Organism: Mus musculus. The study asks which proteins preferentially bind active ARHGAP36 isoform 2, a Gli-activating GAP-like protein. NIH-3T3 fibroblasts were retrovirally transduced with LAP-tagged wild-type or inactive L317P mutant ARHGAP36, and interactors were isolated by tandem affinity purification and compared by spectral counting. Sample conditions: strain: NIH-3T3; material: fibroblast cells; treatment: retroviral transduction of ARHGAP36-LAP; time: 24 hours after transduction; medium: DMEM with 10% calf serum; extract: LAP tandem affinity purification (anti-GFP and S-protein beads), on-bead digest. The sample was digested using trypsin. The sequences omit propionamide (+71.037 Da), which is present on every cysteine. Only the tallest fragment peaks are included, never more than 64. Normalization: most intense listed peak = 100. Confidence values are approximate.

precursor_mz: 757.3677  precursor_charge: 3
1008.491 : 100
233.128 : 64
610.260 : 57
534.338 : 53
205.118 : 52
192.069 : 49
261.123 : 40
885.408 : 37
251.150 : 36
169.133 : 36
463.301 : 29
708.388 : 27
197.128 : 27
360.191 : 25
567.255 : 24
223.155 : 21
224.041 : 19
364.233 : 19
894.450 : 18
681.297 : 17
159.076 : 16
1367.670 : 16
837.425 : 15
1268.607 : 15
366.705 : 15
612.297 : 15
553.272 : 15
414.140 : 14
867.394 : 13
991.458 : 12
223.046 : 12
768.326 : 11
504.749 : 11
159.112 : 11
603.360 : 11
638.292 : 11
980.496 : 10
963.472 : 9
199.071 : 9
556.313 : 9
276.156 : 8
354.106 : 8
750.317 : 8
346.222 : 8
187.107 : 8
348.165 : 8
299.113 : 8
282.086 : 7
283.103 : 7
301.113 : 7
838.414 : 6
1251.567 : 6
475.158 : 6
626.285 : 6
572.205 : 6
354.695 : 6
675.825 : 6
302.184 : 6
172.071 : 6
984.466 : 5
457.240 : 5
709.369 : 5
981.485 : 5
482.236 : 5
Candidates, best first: {"M[Oxidation]YNGIGLP[Oxidation]TPRGSGTNGYVQR": "speculative", "M[Oxidation]YNGIGLPTP[Oxidation]RGSGTNGYVQR": "speculative"}
Interpreted peaks, taking the likeliest candidate: y8 at 894.450, y7 at 837.425, y19++ at 980.496, y9-H2O at 963.472, y16++ at 838.414, b19++ at 984.466, y9 at 981.485, y9-H2O++ at 482.236